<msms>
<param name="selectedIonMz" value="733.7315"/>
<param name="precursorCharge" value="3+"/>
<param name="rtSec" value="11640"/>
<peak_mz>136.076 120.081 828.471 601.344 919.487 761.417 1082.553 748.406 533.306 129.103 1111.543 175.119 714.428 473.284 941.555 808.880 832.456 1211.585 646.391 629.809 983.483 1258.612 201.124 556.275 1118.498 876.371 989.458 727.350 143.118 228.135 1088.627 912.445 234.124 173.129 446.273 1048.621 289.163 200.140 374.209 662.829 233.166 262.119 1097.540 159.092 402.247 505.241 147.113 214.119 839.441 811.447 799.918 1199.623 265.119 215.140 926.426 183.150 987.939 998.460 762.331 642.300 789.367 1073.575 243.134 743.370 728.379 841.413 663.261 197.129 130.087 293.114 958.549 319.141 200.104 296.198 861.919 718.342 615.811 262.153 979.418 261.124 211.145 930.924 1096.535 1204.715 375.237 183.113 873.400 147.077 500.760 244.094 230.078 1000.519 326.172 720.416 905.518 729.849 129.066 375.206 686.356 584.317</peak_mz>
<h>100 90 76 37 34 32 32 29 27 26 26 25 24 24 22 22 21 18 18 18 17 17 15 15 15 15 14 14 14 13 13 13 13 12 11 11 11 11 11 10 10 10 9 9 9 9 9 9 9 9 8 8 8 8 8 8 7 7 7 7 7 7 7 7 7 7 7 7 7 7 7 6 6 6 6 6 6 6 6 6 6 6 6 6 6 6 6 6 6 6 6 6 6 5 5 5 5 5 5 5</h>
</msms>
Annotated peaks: 175.12 is y1 +R, 289.16 is y2 +N, 402.25 is y3 +I, 473.28 is y4 +A, 601.34 is y5 +Q, 714.43 is y6 +L, 828.47 is y7 +N, 941.56 is y8 +I, 1088.63 is y9 +F, 201.12 is b2 +LS, 841.41 is b7, 912.45 is b8 +A, 983.48 is b9 +A, 1111.54 is b10 +Q, 556.28 is b10 2+, 1258.61 is b11 +F, 629.81 is b11 2+, 686.36 is b12 2+ +I, 743.37 is b13 2+ +N, 799.92 is b14 2+ +L, 584.32 is y5-NH3, 811.45 is y7-NH3, 183.11 is b2-H2O, 296.20 is b3-H2O, 173.13 is a2, 375.21 is int. FIN, 120.08 is imm F
Call: LSLMQHMAAQFINLQAINR [99%]
Modified residues: none; Formula: C96H159N29O26S2; Calculated monoisotopic mass: 2198.1452 Da; Mass error: +12.5 ppm; Bond coverage: 13 of 18; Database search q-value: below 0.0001; Organism: Bombyx mori; Precursor neutral mass: 2198.173 Da
Likely interfering peptide: SSGGGTTDVNIEYSADLSALSR (3+), giving 262.15 is y2, 375.24 is y3, 446.27 is y4, 533.31 is y5, 646.39 is y6, 663.26 is b8, 761.42 is y7, 762.33 is b9, 832.46 is y8, 876.37 is b10, 919.49 is y9, 989.46 is b11, 1082.55 is y10, 1118.50 is b12

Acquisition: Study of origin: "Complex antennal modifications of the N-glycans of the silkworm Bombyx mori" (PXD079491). The sample material stems from Bombyx mori. Conditions of this sample: extract: HILIC glycopeptide enrichment, trypsin in-solution digest. Digested with trypsin. Fragment spectra were generated by HCD and measured on Q Exactive HF.